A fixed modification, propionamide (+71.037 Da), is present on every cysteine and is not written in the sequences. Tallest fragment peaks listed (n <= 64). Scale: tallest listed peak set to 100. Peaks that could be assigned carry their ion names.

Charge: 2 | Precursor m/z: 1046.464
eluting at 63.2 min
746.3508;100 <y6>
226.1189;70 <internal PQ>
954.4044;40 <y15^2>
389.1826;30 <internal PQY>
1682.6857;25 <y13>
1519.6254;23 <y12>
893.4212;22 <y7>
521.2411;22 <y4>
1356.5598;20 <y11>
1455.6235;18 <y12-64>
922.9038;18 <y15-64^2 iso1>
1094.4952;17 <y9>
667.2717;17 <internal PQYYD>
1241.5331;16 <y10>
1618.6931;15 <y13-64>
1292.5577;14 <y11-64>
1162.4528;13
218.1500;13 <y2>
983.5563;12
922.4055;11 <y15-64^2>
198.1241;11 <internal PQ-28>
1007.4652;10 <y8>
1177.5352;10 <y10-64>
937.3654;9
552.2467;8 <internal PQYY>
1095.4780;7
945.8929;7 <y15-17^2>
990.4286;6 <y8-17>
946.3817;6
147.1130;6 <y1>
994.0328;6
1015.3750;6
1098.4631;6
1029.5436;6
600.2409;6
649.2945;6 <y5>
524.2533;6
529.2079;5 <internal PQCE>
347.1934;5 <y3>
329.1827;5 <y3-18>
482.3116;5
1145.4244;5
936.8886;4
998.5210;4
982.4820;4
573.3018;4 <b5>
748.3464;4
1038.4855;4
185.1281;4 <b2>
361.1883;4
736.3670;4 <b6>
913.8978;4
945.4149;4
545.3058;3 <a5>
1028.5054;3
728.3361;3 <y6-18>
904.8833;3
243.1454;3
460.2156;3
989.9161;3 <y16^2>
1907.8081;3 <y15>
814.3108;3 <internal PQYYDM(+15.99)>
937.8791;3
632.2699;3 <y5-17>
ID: IAPQYYDM(+15.99)SNFPQCEAK
Posterior probability: 0.99
Elemental formula: C92H134N22O30S2
Explained intensity: 81%
Cleavages seen: 15 of 16
Source protein: ATP-dependent RNA helicase DHX15 (DHX15, O43143)
Location: 761-777
Order not fixed by the main ion series: P3-Q4

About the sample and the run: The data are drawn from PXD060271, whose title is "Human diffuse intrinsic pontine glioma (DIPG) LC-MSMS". The sample analysed here came from Homo sapiens. Whole cell lysates pulled down with anti-Flag affinity gel; eluates run on SDS-PAGE, Coomassie-stained, all bands excised and in-gel digested; LC-MS/MS on Q Exactive HF; proteins searched against human UniProt at 1% FDR. Proteolytic enzyme: trypsin. Fragmentation was carried out by HCD, with Q Exactive HF as the instrument.